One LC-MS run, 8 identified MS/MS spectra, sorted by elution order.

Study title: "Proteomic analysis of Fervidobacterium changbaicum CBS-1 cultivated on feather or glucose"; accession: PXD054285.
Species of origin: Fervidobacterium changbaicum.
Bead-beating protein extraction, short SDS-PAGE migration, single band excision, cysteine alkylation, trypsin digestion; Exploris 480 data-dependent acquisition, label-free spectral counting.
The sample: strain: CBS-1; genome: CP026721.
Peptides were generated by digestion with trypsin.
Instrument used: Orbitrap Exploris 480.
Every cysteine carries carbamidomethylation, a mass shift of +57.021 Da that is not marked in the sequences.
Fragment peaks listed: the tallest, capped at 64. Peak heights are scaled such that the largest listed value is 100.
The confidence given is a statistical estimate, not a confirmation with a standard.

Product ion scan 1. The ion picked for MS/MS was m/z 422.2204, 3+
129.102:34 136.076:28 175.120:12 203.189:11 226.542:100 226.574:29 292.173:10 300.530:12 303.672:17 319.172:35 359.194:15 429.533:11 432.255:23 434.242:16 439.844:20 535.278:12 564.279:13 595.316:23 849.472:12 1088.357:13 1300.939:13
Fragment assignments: 175.120 -> y1 +R; 319.172 -> y3 +SG; 432.255 -> y4 +L; 595.316 -> y5 +Y; 136.076 -> immonium Y
Shortlist: {"KHTVGM[+15.9949]YLSGR": "90%"}
Observed mass: 1263.639 Da

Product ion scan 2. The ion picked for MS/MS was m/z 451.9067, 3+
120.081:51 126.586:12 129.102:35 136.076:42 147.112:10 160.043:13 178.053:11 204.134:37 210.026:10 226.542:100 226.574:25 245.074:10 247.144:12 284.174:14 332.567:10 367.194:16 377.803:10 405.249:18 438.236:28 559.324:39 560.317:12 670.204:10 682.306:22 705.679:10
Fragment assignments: 147.112 -> y1 +K; 204.134 -> y2 +G; 367.194 -> y3 +Y; 438.236 -> y4 +A; 682.306 -> y6 +DE; 405.249 -> b3 +KLY; 559.324 -> b5 +PG; 129.102 -> y1-18; 136.076 -> immonium Y
Shortlist: {"KLYPGLDEAYGK": "99%"}
Protein: ABC transporter substrate-binding protein (CBS1_01965, A0ABX5QQA2) | Observed mass: 1352.698 Da

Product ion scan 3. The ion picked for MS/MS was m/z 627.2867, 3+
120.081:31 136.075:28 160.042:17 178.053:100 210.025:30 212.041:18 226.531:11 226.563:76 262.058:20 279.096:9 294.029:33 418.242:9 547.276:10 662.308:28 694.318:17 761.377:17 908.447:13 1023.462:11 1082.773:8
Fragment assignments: 418.242 -> y4; 547.276 -> y5 +E; 662.308 -> y6 +D; 761.377 -> y7 +V; 908.447 -> y8 +F; 1023.462 -> y9 +D; 694.318 -> b7; 120.081 -> immonium F; 136.075 -> immonium Y
Shortlist: {"HTAGTPEYDFVDESGVR": "90%"}
Protein: DUF1015 domain-containing protein (CBS1_01140, A0ABX5QQ01) | Observed mass: 1878.838 Da

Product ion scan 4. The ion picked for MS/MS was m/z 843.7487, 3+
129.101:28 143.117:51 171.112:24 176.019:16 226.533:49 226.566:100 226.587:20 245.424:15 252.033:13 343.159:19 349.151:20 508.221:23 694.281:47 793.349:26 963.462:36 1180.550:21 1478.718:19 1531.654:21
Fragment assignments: 508.221 -> y5; 694.281 -> y7 +GE; 793.349 -> y8 +V; 963.462 -> y10 +GL; 171.112 -> b2 +AV; 343.159 -> b4 +DG; 129.101 -> y1-18; 143.117 -> a2; 349.151 -> SFN internal
Shortlist: {"AVDGVSFNVYKGETVGLVGESGCGK": "90%"}
Observed mass: 2528.224 Da

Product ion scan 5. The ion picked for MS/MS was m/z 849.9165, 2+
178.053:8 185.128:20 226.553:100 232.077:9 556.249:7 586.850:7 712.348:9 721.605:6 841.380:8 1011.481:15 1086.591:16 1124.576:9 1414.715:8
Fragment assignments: 712.348 -> y6; 841.380 -> y7 +E; 1011.481 -> y9 +GI; 1124.576 -> y10 +L; 232.077 -> b2 +AC
Shortlist: {"ACTLELGIEYSEVSK": "90%"}
Observed mass: 1697.818 Da

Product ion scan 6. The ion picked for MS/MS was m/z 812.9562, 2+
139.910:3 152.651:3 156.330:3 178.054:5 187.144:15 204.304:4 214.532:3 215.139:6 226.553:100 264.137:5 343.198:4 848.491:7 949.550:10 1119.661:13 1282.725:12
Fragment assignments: 848.491 -> y8; 949.550 -> y9 +T; 1119.661 -> y11 +GI; 1282.725 -> y12 +Y; 215.139 -> b2 +TI; 343.198 -> b3 +Q; 187.144 -> a2
Shortlist: {"TIQYGITGYIILGGR": "90%"}
Observed mass: 1623.898 Da

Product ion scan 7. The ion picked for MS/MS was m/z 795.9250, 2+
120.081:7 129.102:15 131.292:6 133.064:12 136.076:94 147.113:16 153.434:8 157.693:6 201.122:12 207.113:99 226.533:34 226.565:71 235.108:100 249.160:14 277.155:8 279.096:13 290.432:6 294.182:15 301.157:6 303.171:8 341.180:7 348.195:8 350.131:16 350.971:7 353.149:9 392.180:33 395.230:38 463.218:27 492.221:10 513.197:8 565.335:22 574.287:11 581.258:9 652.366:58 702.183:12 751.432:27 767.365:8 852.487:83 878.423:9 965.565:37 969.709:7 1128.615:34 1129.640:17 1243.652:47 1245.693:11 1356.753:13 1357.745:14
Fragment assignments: 147.113 -> y1 +K; 294.182 -> y2 +F; 395.230 -> y3 +T; 565.335 -> y5 +GI; 652.366 -> y6 +S; 751.432 -> y7 +V; 852.487 -> y8 +T; 965.565 -> y9 +I; 1128.615 -> y10 +Y; 1243.652 -> y11 +D; 1356.753 -> y12 +I; 235.108 -> b2 +AY; 348.195 -> b3 +I; 463.218 -> b4 +D; 129.102 -> y1-18; 277.155 -> y2-17; 207.113 -> a2; 201.122 -> TV internal; 279.096 -> DY internal; 392.180 -> YID internal; 120.081 -> immonium F; 136.076 -> immonium Y; 1357.745 -> y12 M+1
Shortlist: {"AYIDYITVSGITFK": "99%"}
Observed mass: 1589.835 Da

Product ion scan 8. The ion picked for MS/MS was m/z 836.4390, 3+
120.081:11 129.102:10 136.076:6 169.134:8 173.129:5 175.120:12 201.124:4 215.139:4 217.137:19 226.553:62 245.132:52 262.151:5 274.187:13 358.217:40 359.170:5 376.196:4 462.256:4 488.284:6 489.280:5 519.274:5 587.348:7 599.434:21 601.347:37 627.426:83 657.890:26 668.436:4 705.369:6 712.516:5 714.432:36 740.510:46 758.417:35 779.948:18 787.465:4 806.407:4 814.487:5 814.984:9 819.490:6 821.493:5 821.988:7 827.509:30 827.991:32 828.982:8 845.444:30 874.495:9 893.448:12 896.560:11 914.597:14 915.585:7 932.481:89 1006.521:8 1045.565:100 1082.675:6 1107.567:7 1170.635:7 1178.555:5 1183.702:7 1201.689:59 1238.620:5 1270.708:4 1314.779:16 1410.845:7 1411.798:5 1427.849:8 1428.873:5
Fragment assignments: 462.256 -> y4; 519.274 -> y5 +G; 705.369 -> y6 +W; 806.407 -> y7 +T; 893.448 -> y8 +S; 1006.521 -> y9 +L; 1107.567 -> y10 +T; 1238.620 -> y11 +M; 668.436 -> b6; 1170.635 -> b12; 129.102 -> y1-18
Shortlist: {"KLEIAISAGTDAVMTLSTWGDLSK": "90%"}
Observed mass: 2506.295 Da